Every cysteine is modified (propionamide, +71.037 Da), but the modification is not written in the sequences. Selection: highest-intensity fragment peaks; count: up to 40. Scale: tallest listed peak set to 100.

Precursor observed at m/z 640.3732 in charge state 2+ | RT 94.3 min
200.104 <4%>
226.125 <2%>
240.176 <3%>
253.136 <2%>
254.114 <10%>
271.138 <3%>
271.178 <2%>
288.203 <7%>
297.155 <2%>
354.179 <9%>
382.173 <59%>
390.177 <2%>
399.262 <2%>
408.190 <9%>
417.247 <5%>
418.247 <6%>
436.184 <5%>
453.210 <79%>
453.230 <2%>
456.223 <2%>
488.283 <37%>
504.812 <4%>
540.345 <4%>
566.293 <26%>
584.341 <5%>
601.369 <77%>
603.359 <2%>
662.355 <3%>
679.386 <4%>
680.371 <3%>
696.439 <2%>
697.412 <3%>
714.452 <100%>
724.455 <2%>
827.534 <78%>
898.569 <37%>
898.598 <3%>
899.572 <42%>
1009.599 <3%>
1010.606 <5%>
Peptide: (pyro)-EAAQALLLAELR, probability 75%
Assignments:
200.104 <4%> internal AQ
226.125 <2%> ?
240.176 <3%> ?
253.136 <2%> ?
254.114 <10%> b3
271.138 <3%> ?
271.178 <2%> y2-NH3
288.203 <7%> y2
297.155 <2%> ?
354.179 <9%> a4
382.173 <59%> b4
390.177 <2%> ?
399.262 <2%> ?
408.190 <9%> ?
417.247 <5%> y3
418.247 <6%> ?
436.184 <5%> b5-NH3
453.210 <79%> b5
453.230 <2%> ?
456.223 <2%> ?
488.283 <37%> y4
504.812 <4%> y9-H2O 2+
540.345 <4%> ?
566.293 <26%> b6
584.341 <5%> y5-NH3
601.369 <77%> y5
603.359 <2%> ?
662.355 <3%> b7-NH3
679.386 <4%> b7
680.371 <3%> ?
696.439 <2%> y6-H2O
697.412 <3%> ?
714.452 <100%> y6
724.455 <2%> ?
827.534 <78%> y7
898.569 <37%> y8
898.598 <3%> ?
899.572 <42%> y8 isotope
1009.599 <3%> y9-NH3
1010.606 <5%> ?

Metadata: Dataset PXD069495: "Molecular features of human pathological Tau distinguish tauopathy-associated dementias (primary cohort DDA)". Origin (species): Homo sapiens. Conditions of this sample: material: cerebral cortex; clinical group: chronic traumatic encephalopathy; extract: sarkosyl-insoluble fraction. The enzyme used for digestion was trypsin. The mass spectrometer was timsTOF Pro.